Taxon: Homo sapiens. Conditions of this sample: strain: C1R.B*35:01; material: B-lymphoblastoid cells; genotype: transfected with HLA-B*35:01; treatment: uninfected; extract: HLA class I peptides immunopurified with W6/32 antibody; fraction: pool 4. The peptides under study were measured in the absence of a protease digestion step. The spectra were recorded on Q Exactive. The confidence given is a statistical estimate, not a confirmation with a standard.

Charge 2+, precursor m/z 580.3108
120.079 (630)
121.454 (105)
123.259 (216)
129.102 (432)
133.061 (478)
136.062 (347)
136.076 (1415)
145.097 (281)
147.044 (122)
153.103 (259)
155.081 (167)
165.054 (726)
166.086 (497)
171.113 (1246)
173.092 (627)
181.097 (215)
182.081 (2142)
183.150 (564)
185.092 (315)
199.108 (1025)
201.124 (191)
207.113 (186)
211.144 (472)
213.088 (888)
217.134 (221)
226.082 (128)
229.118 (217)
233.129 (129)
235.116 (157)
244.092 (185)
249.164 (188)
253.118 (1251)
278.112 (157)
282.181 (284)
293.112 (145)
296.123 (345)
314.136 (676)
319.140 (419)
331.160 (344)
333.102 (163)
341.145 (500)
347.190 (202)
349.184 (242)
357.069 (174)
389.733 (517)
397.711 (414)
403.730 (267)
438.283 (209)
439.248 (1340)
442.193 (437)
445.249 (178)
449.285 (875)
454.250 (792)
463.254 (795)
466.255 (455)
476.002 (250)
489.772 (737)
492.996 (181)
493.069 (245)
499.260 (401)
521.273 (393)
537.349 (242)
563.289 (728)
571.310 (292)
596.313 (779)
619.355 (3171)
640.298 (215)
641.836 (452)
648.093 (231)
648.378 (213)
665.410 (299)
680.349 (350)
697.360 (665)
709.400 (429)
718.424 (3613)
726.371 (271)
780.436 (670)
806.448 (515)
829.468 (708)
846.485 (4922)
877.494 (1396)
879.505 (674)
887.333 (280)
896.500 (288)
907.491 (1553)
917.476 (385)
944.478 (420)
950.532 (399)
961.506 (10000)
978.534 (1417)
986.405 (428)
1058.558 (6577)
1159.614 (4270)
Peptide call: TPDQVRPIAY
Chance of being right: 99%
Modified residues: none
Chemical formula: C52H82N14O16
Theoretical neutral mass: 1158.6033 Da
Explained intensity: 73%
Bonds covered: 9 of 9
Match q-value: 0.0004
Source protein: Fidgetin-like protein 1 (FIGNL1, Q6PIW4)
Protein positions: 632-641
Measured neutral mass: 1158.607 Da
Residues whose order the peaks leave open: none
Peaks accounted for: {"Imm-Y": 136.076, "a2": 171.113, "b2-H2O": 181.097, "y1": 182.081, "int. PI-CO": 183.150, "int. PD-CO": 185.092, "b2": 199.108, "int. PI": 211.144, "int. PD": 213.088, "int. DQ": 244.092, "y2": 253.118, "int. PIA": 282.181, "b3-H2O": 296.123, "b3": 314.136, "int. PDQ": 341.145, "b6²⁺": 349.184, "b7²⁺": 397.711, "int. RPIA": 438.283, "b4": 442.193, "b8-H2O²⁺": 445.249, "b8²⁺": 454.250, "y4": 463.254, "b9²⁺": 489.772, "int. DQVR": 499.260, "y9-NH3²⁺": 521.273, "precursor-H2O²⁺": 571.310, "int. PDQVR": 596.313, "y5": 619.355, "b6": 697.360, "y6": 718.424, "y7": 846.485, "a8": 879.505, "b8": 907.491, "y8-NH3": 944.478, "y8": 961.506, "b9": 978.534, "y9": 1058.558, "precursor": 1159.614}